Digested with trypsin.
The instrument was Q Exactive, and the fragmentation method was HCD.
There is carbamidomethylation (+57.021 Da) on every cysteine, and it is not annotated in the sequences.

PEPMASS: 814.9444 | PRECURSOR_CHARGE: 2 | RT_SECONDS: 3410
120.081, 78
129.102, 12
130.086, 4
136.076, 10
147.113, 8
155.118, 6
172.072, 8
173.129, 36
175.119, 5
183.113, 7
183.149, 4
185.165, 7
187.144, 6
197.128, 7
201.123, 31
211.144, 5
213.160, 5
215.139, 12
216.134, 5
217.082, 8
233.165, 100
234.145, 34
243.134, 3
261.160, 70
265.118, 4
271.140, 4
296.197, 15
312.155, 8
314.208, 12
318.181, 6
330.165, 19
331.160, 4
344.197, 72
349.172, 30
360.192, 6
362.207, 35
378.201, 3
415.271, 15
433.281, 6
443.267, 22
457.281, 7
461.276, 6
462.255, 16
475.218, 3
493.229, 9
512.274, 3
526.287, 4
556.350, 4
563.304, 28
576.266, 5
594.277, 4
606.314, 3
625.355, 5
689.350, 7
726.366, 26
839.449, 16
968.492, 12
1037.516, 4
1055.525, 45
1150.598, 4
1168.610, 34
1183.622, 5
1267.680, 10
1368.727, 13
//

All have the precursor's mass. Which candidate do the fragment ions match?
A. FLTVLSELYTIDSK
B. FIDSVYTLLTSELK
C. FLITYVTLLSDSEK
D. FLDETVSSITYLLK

FLTVLSELYTIDSK, option A. b and y ions matched to peaks: 15 for A, 3 for B, 3 for C and 3 for D.

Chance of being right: 99%
What each peak is: 120.081: Imm-F; 129.102: y1-H2O; 130.086: y1-NH3; 136.076: Imm-Y; 147.113: y1; 173.129: int TV-CO; 183.113: int TV-H2O; 185.165: int VL-CO; 187.144: int LT-CO; 197.128: int LT-H2O; 201.123: int TV; 213.160: int VL; 215.139: int LT; 216.134: y2-H2O; 217.082: int SE; 233.165: a2; 234.145: y2; 243.134: int EL; 261.160: b2; 265.118: int YT; 296.197: int LTV-H2O; 312.155: int LSE-H2O; 314.208: int LTV; 330.165: int LSE; 331.160: y3-H2O; 344.197: b3-H2O; 349.172: y3; 360.192: int LYT-H2O; 362.207: b3; 378.201: int LYT; 433.281: a4; 443.267: b4-H2O; 461.276: b4; 462.255: y4; 493.229: int SELY; 556.350: b5-H2O; 563.304: y5; 726.366: y6; 839.449: y7; 968.492: y8; 1037.516: y9-H2O; 1055.525: y9; 1150.598: y10-H2O; 1168.610: y10; 1267.680: y11; 1368.727: y12